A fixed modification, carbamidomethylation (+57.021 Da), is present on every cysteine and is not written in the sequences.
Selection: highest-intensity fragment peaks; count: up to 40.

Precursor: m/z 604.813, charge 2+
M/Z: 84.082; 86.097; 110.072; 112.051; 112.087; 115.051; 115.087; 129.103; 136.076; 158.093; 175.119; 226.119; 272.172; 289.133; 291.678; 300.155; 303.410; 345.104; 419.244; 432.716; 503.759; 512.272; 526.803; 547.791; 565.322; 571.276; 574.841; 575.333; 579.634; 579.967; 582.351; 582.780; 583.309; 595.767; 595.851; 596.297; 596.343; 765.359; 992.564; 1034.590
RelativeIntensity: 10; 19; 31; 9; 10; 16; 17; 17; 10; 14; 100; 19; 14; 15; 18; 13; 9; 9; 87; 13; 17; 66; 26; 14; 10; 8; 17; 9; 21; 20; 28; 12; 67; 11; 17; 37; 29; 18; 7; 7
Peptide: (+43.01)-AAPQSEPGRPR
Chance of being right: 0.85
Other candidates: something unlisted 0.15
Mods: carbamylation on the N-terminus
Molecular formula: C49H81N19O17
Monoisotopic mass: 1207.6058 Da
Bond coverage: 5 of 10
Source protein: Coproporphyrinogen III oxidase (hemY, A0A0S4KS72)
Protein positions: 213-223
Species: Candidatus Nitrospira
Neutral mass: 1207.611 Da
Residues the ladder does not order: P3-E6, P7-R9
Annotated peaks: 175.119 = y1; 512.272 = y9++; 596.297 = precursor-NH3++; 582.351 = y5; 291.678 = y5++; 503.759 = y9-NH3++; 115.051 = b1; 158.093 = a2; 272.172 = y2; 547.791 = y10++; 112.087 = Imm-R-NH3; 565.322 = y5-NH3

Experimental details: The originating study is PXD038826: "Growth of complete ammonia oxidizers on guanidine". The sample was taken from Candidatus Nitrospira inopinata. The protease used was trypsin. Measured on Q Exactive HF (HCD).